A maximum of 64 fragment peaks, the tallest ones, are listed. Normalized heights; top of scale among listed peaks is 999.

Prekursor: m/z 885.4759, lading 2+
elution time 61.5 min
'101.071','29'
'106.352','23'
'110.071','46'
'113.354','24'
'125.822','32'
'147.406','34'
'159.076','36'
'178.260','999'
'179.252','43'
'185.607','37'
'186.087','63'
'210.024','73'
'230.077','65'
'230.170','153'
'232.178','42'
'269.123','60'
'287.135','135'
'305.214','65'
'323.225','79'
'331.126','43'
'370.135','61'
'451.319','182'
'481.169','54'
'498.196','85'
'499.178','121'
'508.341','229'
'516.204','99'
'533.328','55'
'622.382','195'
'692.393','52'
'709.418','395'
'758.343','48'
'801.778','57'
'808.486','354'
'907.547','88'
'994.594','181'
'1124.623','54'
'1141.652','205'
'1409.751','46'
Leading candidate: DNTGQIFSVVSNGK[+304.2071]
Probability correct: 0.99
Modified residues: a TMTpro tag on K14
Backbone bonds with an ion: 11 of 13
Source protein: Thrombospondin-1 (Thbs1, P35441)
Protein positions: 111-124
Species: Mus musculus
Observed mass: 1768.937 Da
Residues the ladder does not order: D1-N2, G4-Q5
Annotation:
ion	m/z
y1	451.32
y2	508.34
y3	622.38
y4	709.42
y5	808.49
y6	907.55
y7	994.59
y8	1141.65
b2	230.08
b3	331.13
b5	516.20
y4-NH3	692.39
y8-NH3	1124.62
b4-H2O	370.14
b5-H2O	498.20
b5-NH3	499.18
b7-H2O	758.34
internal-TG	159.08
internal-GQ	186.09
internal-TGQ-H2O	269.12
internal-TGQ	287.14
imm(Q)	101.07
cleaved tag	305.21

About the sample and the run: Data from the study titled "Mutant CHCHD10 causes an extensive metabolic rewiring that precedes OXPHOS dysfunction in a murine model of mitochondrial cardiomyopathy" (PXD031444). Source organism: Mus musculus. Proteolysis was carried out with trypsin. Run on Orbitrap Fusion Lumos, fragmented with HCD.